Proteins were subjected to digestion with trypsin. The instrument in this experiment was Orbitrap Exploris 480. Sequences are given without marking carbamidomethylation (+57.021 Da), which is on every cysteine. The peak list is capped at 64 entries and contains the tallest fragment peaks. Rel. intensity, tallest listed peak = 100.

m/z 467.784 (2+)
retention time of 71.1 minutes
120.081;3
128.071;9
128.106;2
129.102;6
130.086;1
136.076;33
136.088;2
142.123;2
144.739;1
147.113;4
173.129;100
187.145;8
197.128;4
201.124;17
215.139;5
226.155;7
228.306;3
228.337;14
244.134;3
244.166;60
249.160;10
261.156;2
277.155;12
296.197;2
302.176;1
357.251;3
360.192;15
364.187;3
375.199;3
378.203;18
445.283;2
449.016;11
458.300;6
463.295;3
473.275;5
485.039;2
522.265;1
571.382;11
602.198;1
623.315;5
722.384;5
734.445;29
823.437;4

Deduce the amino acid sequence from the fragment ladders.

Precursor: m/z 467.784; charge: 2+; neutral mass: 933.553 Da.

We read the y series from the C-terminus, starting from water plus a proton (19.018):
y1 147.113: +128.095 = K
y2 244.166: +97.053 = P
y3 357.251: +113.085 = L/I
y4 458.300: +101.049 = T
y5 571.382: +113.082 = L/I
y6 734.445: +163.063 = Y
What is left from the last y ion to MH+: 200.12 = a gap (could be L/I + S, or T + V, in either order)

We read the b series from the N-terminus, starting from a proton (1.007):
b2 201.124: +200.117 = a gap (could be L/I + S, or T + V, in either order)
b3 364.187: +163.063 = Y

Sequence with mass gaps: [200.117]YLTLPK. I and L are not distinguished.

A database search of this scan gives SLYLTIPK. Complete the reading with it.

200.117: SL, 200.116 by calculation
Calculated mass 933.554 Da; observed 933.553 Da.

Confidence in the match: 99%
Identified fragments: 147.113 [y1] | 244.166 [y2] | 357.251 [y3] | 458.300 [y4] | 571.382 [y5] | 734.445 [y6] | 201.124 [b2] | 364.187 [b3] | 129.102 [y1-H2O] | 130.086 [y1-NH3] | 226.155 [y2-H2O] | 173.129 [a2] | 249.160 [internal-LY-CO] | 277.155 [internal-LY] | 360.192 [internal-YLT-H2O] | 378.203 [internal-YLT] | 136.076 [imm. Y]
Likely interfering peptide: ITVTFNNK/2 at m/z 468.76, with 215.139 [b2] | 261.156 [y2] | 375.199 [y3] | 522.265 [y4] | 623.315 [y5] | 722.384 [y6] | 823.437 [y7]